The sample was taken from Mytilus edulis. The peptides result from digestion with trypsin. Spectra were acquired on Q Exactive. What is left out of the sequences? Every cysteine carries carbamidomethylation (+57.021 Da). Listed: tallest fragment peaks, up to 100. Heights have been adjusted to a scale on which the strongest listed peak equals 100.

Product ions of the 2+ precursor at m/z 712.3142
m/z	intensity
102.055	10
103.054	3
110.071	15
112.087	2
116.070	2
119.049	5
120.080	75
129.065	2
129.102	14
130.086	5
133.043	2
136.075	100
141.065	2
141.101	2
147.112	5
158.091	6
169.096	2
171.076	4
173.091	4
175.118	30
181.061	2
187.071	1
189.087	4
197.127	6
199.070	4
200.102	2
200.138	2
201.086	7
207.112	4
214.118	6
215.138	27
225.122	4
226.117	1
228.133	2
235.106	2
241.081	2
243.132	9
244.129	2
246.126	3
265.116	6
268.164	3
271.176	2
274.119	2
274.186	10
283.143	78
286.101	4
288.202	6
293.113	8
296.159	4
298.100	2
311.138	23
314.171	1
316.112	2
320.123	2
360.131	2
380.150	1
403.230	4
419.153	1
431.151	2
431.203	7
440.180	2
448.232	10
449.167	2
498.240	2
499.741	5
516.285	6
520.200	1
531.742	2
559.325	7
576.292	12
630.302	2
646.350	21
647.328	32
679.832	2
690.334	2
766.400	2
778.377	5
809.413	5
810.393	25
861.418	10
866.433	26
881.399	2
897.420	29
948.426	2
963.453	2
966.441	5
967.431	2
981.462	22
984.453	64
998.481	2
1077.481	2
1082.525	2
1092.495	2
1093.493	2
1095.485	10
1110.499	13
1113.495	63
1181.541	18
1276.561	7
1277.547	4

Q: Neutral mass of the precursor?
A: That works out to 1422.614 Da: (m/z − 1.00728) × 2.

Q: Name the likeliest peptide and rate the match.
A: FYESSYAQCLR
Probability: 90%
Alternative assignments: n/a

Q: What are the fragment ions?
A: 102.055 E immonium | 112.087 R-NH3 immonium | 120.080 F immonium | 133.043 C(cam) immonium | 136.075 Y immonium | 158.091 y1-NH3 | 175.118 y1 | 200.102 int(AQ) | 207.112 int(YA-CO) | 235.106 int(YA) | 246.126 int(CL-CO) | 265.116 int(YE-CO) | 271.176 y2-NH3 | 274.119 int(CL) | 283.143 a2 | 288.202 y2 | 293.113 int(YE) | 311.138 b2 | 360.131 int(AQC) | 431.203 y3-NH3 | 440.180 b3 | 448.232 y3 | 576.292 y4 | 630.302 y5-NH3 | 647.328 y5 | 810.393 y6 | 897.420 y7 | 966.441 y8-H2O | 967.431 y8-NH3 | 984.453 y8 | 1095.485 y9-H2O | 1113.495 y9 | 1276.561 y10

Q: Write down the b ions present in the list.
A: b2 and b3.

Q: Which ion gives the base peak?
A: The ion at m/z 136.075 is Y immonium, corresponding to the immonium ion of tyrosine.